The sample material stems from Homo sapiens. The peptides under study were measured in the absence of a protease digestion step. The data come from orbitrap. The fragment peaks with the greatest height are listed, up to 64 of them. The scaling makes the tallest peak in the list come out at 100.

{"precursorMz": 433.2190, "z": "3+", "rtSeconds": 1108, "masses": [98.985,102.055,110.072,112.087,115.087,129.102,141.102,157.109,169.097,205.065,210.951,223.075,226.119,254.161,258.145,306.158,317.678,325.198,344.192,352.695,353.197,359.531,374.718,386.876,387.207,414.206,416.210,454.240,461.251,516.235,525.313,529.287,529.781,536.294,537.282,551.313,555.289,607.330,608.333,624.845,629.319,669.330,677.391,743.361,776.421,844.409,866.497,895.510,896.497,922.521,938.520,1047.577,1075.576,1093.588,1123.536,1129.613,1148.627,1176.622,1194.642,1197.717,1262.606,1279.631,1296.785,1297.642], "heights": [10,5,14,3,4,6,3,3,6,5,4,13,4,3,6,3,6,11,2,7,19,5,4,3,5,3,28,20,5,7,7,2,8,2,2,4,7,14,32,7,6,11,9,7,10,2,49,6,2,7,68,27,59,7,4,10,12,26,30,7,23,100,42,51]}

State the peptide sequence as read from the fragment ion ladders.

Converting the precursor at m/z 433.2190 (3+) to neutral mass gives 1296.635 Da.

From a start of water plus a proton (19.018), the y ions read from the C-terminal end:
y2 223.075: +204.057 = a gap, perhaps C + T, or G + M(+15.99)
y4 516.235: +293.160 = a gap, perhaps H + R
y5 629.319: +113.084 = L/I
y6 743.361: +114.042 = N
y7 844.409: +101.048 = T
Intact peptide (MH+) less the final y ion: 453.23 = an open gap

Beginning at a proton (1.007), read the b ions from the N-terminus:
b2 254.161: +253.154 = a gap, perhaps P + R
b3 325.198: +71.037 = A
b4 454.240: +129.042 = E
b5 555.289: +101.049 = T
b6 669.330: +114.041 = N
b8 938.520: +269.190 = a gap, perhaps L/I + R
b9 1075.576: +137.056 = H
b10 1176.622: +101.046 = T
Final b -> MH+ less water: 103.01 = C

Across the two ladders, b 938.520 to the complement of y 516.235: 156.11 = R

From these steps alone: (253.154 Da)AETNLRHTC. Read L as L or I.

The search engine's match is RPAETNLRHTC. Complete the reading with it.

253.154 Da is RP, whose residues add up to 253.154.
Its calculated mass is 1296.636 Da, and the precursor gives 1296.635.

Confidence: firm
Peaks accounted for:
223.075  y2
516.235  y4
629.319  y5
743.361  y6
844.409  y7
254.161  b2
325.198  b3
454.240  b4
555.289  b5
669.330  b6
938.520  b8
1075.576  b9
1176.622  b10
205.065  y2-H2O
306.158  y5-H2O^2
1123.536  y10-H2O
537.282  b5-H2O
461.251  b8-NH3^2
529.287  b9-H2O^2
529.781  b9-NH3^2
1047.577  a9
1148.627  a10
1297.642  precursor
102.055  immonium E
110.072  immonium H
112.087  immonium R-NH3